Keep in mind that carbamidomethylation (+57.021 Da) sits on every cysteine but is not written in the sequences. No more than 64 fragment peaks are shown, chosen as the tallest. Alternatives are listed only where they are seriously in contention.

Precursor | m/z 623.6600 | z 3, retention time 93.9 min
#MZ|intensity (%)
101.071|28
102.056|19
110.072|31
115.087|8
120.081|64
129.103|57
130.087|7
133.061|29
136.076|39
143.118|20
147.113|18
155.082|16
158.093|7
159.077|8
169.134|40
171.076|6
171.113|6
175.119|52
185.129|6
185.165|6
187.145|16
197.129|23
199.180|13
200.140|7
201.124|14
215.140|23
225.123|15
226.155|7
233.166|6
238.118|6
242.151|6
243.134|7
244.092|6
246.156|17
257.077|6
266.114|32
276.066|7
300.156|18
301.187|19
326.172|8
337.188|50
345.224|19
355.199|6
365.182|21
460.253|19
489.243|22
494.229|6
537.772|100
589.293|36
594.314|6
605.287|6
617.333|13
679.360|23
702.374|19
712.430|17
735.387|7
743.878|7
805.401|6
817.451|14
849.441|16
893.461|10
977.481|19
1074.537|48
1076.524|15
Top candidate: EGPVEIGLPCSIKNEAR
P(correct): 0.90
Lower-ranked matches: none in contention
Molecular formula: C79H133N23O27S | Error: +6.4 ppm | Intensity explained: 35% | Source protein: Protein kinase C theta type (PRKCQ, Q04759) | Species: Homo sapiens | Precursor neutral mass: 1867.958 Da | Order taken from the database: E1-E5, I6-G7, S11-I12, N14-E15
Peaks accounted for:
a(1)	102.06
y(1)-NH3	158.09
a(2)	159.08
y(1)	175.12
y(2)	246.16
b(3)-H2O	266.11
internal EIG	300.16
internal PVE	326.17
b(4)-H2O	365.18
y(4)	489.24
b(5)-H2O	494.23
y(9)^2+	537.77
y(10)^2+	594.31
y(5)	617.33
y(12)^2+	679.36
y(7)	817.45
y(8)	977.48
y(9)	1074.54

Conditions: The sample is from Homo sapiens. Cleavage enzyme: trypsin. Frag. method: HCD.